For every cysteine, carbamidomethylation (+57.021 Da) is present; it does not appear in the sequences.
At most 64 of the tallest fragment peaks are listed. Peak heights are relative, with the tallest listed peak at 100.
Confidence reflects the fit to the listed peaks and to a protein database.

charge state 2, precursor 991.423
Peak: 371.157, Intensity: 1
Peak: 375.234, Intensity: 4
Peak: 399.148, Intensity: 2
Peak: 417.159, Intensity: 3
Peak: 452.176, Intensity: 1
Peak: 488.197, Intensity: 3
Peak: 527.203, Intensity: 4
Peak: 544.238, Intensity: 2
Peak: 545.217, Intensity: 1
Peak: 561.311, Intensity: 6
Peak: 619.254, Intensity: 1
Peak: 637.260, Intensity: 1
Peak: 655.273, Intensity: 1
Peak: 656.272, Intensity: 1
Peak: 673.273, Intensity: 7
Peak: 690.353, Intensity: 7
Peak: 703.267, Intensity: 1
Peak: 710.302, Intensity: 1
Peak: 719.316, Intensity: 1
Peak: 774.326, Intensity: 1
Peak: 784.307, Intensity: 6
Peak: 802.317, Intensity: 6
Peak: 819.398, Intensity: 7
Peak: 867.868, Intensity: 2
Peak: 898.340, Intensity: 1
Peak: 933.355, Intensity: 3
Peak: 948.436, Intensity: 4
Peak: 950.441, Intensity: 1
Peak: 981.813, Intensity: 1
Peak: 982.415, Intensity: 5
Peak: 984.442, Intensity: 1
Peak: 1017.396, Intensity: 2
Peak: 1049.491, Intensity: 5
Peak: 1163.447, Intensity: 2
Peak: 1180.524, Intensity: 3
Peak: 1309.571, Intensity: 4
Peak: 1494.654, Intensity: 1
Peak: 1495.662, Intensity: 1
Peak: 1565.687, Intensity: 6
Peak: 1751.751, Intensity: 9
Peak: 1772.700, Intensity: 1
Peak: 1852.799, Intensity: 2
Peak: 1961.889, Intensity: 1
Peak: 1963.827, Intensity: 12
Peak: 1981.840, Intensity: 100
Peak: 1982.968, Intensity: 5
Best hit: ETGEAGQEMTEEEWSLR (0.99)
Calculated mass: 1980.8371 Da; Bonds covered: 13 of 16; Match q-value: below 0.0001; Residues the ladder does not order: G3-E4, S15-R17
What each peak is:
y3: 375.234
b4-18: 399.148
b4: 417.159
b5: 488.197
b6-18: 527.203
b6: 545.217
y4: 561.311
b7-18: 655.273
b7: 673.273
y5: 690.353
y11-18^2+: 710.302
y11^2+: 719.316
a8: 774.326
b8-18: 784.307
b8: 802.317
y6: 819.398
y15-17^2+: 867.868
b9: 933.355
y7: 948.436
precursor-18^2+: 982.415
y8: 1049.491
b11: 1163.447
y9: 1180.524
y10: 1309.571
y12: 1494.654
y12 isotope: 1495.662
y13: 1565.687
y15: 1751.751
y16: 1852.799
precursor: 1981.840

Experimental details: The peptides result from digestion with trypsin. These spectra were measured on timsTOF Pro.